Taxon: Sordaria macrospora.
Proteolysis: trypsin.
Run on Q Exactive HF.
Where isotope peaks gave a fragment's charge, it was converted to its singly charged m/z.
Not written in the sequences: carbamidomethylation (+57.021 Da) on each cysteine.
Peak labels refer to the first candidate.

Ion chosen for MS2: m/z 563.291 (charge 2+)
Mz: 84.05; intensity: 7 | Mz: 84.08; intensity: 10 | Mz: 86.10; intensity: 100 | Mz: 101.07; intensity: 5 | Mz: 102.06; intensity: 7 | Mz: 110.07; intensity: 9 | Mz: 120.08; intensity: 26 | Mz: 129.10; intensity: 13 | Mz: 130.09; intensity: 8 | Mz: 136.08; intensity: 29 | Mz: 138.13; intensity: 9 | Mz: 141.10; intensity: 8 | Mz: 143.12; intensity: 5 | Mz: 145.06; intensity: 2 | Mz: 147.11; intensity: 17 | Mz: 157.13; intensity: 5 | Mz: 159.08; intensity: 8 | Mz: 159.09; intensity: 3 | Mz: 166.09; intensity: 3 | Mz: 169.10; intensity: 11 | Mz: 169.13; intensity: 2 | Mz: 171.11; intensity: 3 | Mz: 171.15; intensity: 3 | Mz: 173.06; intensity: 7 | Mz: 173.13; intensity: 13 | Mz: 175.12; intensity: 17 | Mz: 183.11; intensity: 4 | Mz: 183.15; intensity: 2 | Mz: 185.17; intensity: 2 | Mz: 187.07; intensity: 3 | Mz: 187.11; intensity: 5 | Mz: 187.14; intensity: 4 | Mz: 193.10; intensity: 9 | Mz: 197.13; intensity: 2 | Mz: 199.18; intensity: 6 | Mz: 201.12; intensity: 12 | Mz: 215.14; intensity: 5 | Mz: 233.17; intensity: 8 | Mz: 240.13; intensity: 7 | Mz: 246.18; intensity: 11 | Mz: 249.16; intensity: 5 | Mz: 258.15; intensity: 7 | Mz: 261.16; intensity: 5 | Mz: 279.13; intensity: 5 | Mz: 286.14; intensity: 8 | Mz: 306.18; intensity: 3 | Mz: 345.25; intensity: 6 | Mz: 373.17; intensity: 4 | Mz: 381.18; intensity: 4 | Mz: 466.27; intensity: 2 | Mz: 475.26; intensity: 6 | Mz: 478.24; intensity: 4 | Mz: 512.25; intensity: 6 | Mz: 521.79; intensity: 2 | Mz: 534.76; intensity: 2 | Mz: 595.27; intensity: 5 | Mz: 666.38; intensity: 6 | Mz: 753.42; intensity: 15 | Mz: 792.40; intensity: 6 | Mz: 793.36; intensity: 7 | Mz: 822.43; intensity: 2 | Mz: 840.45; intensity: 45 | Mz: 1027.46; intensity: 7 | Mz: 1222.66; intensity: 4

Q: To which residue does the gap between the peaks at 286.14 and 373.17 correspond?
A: The peaks are 87.03 apart, matching serine (S) with residue mass 87.03.

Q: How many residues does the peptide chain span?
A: Residue count: 11.

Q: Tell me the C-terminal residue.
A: That is lysine (K).

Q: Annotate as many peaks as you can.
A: y1 +K (147.11), y2 +V (246.18), y3 +V (345.25), y6 +SSF (666.38), y7 +S (753.42), y8 +S (840.45), b2 +DG (173.06), b3 +L (286.14), b4 +S (373.17), y1-18 (129.10), y1-17 (130.09), a2 (145.06), a3 (258.15), internal GL-28 (143.12), internal GL (171.11), internal LS-28 (173.13), internal LS-18 (183.11), internal LS (201.12), Imm-K-17 (84.08), Imm-L/I (86.10), Imm-F (120.08)

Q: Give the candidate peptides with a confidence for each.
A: DGLSSSSFVVK
Estimated confidence: 99%

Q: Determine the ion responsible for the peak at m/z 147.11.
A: The signal at m/z 147.11 corresponds to y1, namely the last residue (K), charge 1+.

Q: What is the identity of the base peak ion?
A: The peak at m/z 86.10 is the ion Imm-L/I, which here means the immonium ion of leucine or isoleucine.

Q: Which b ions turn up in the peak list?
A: b2, b3 and b4.

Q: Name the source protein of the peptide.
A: Uncharacterized protein (SMACR_06753, A0A8S8ZNJ7), residues 203 to 213.